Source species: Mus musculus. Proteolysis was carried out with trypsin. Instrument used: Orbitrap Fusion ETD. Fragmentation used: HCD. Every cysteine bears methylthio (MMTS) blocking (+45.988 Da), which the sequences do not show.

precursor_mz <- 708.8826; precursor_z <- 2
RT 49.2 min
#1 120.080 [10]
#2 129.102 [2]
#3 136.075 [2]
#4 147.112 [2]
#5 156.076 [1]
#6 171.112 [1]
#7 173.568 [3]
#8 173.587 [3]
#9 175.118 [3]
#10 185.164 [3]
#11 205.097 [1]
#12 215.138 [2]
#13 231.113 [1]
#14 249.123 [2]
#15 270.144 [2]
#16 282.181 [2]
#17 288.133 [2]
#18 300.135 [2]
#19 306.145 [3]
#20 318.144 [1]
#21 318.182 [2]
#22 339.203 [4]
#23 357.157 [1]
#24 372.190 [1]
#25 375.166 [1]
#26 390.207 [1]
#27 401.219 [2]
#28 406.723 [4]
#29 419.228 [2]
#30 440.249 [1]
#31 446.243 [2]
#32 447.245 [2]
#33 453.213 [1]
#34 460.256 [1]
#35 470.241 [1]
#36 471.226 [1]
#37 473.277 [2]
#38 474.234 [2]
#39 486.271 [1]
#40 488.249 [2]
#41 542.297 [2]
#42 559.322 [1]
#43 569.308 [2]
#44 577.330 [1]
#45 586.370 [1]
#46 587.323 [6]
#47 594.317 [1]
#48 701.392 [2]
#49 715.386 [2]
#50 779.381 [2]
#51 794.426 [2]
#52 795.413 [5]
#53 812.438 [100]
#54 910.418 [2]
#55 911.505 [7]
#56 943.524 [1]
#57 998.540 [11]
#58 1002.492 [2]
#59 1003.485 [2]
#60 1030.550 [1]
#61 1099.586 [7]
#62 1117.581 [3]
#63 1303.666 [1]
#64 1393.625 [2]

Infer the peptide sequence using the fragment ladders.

At charge 2+, a precursor m/z of 708.8826 gives a neutral mass of 1415.751 Da.

y series, C-terminal residue first, counted from water plus a proton (19.018):
y1 175.118: +156.100 = R
y(n) 587.323: +412.205 = a gap that this step does not resolve
y(n) 715.386: +128.063 = Q
y(n) 812.438: +97.052 = P
y(n) 911.505: +99.067 = V
y(n) 998.540: +87.035 = S
y(n) 1099.586: +101.046 = T
y(n) 1303.666: +204.080 = possibly F + G
Final y -> MH+: 113.09 = L/I

Stepping through the b ions from the N-terminus, beginning from a proton (1.007):
b2 171.112: +170.105 = possibly A + V, or G + L/I
b3 318.182: +147.070 = F
b4 419.228: +101.046 = T

Given the precursor mass, the b ion at 171.112 and the y ion at 1303.666 break bonds that are 57.01 apart: G

Result: LGFTSVPQ{412.205}R, incomplete where a mass is shown. Each L may be isoleucine.

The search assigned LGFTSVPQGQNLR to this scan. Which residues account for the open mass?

412.205 Da is GQNL, whose residues add up to 412.207.
Peptide mass: 1415.752 Da (calculated).

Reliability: 99%
Explained peaks: 812.438 = y7, 998.540 = y9, 120.080 = imm(F), 911.505 = y8, 1099.586 = y10, 587.323 = y5, 795.413 = y7-NH3, 406.723 = y7²⁺, 175.118 = y1, 306.145 = int. GFT, 488.249 = b5-H2O, 249.123 = int. FT, 288.133 = int. GFT-H2O, 715.386 = y6, 401.219 = b4-H2O, 318.182 = b3, 419.228 = b4, 1303.666 = y12, 171.112 = b2, 231.113 = int. FT-H2O, 205.097 = int. GF
Probably mixed in: NGESSELDLQGIR (2+), giving 586.370 = y5, 701.392 = y6, 943.524 = y8, 1030.550 = y9, 1117.581 = y10